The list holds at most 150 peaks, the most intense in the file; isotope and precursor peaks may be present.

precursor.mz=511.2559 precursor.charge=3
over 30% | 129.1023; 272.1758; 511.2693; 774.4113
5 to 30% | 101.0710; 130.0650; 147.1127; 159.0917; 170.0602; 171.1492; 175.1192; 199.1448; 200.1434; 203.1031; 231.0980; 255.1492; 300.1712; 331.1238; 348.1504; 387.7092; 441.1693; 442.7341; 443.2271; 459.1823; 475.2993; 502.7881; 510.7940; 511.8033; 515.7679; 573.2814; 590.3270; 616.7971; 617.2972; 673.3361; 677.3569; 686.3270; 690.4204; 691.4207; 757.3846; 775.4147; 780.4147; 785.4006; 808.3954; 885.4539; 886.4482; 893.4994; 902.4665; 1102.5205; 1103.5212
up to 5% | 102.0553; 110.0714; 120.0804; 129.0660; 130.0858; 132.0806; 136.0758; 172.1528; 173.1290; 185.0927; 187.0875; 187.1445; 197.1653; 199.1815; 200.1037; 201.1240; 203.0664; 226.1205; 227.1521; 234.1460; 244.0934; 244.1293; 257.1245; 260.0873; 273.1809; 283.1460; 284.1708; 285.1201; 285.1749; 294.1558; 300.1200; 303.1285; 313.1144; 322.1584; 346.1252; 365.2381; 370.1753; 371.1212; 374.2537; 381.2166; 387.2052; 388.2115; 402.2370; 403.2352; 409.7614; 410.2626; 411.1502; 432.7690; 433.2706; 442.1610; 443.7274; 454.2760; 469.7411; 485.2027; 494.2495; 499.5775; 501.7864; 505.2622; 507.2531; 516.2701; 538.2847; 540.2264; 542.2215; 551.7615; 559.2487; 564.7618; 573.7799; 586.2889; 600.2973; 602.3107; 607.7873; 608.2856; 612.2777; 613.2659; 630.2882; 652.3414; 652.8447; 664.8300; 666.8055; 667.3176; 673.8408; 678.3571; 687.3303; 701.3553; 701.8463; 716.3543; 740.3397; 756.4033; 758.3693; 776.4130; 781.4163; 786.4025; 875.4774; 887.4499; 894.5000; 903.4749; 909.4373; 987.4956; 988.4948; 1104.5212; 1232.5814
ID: WLSN[Deamidated]GAQPSDTAKR
Estimated confidence: near certain
PTMs: deamidation on N4
Calculated monoisotopic mass: 1530.7427 Da
Precursor mass error: +2.1 ppm
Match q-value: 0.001
Observed mass: 1530.746 Da
Order not fixed by the main ion series: A12-K13
Peaks accounted for:
774.4113  y7
272.1758  a2
775.4147  y7 isotope
159.0917  immonium W
387.7092  y7^2+
616.7971  y12^2+
677.3569  y6
443.2271  y8-17^2+
101.0710  immonium Q
475.2993  y4
617.2972  y12^2+ isotope
515.7679  y10^2+
175.1192  y1
590.3270  y5
573.2814  y11^2+
902.4665  y8
300.1712  b2
673.3361  y13^2+
757.3846  y7-17
442.7341  y8-18^2+
331.1238  int. SN[Deamidated]GA
260.0873  int. SN[Deamidated]G
273.1809  a2 isotope
542.2215  b5-17
388.2115  y7^2+ isotope
608.2856  y12-17^2+
756.4033  y7-18
129.0660  int. GA
607.7873  y12-18^2+
630.2882  b6
244.0934  int. N[Deamidated]GA
443.7274  y8-17^2+ isotope
201.1240  int. LS
776.4130  y7 2nd isotope
185.0927  int. PS
516.2701  y10^2+ isotope
203.0664  int. SN[Deamidated]
573.7799  y11^2+ isotope
507.2531  y10-17^2+
678.3571  y6 isotope
559.2487  b5
903.4749  y8 isotope
613.2659  b6-17
200.1037  int. AQ
612.2777  b6-18
226.1205  int. QP
300.1200  int. PSD
673.8408  y13^2+ isotope
173.1290  int. LS-28
257.1245  int. GAQ
664.8300  y13-17^2+
740.3397  b7-18
600.2973  int. PSDTAK
374.2537  y3
387.2052  b3
1232.5814  y12
485.2027  b4-17

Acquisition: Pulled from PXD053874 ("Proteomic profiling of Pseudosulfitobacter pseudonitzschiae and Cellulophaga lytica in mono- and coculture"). The study's record names Cellulophaga lytica and Pseudosulfitobacter pseudonitzschiae. The sample: material: cells from agar colonies; medium: RMAR agar (1.2% agar). The peptides result from digestion with trypsin. Spectra were recorded on Orbitrap Exploris 480 using HCD fragmentation.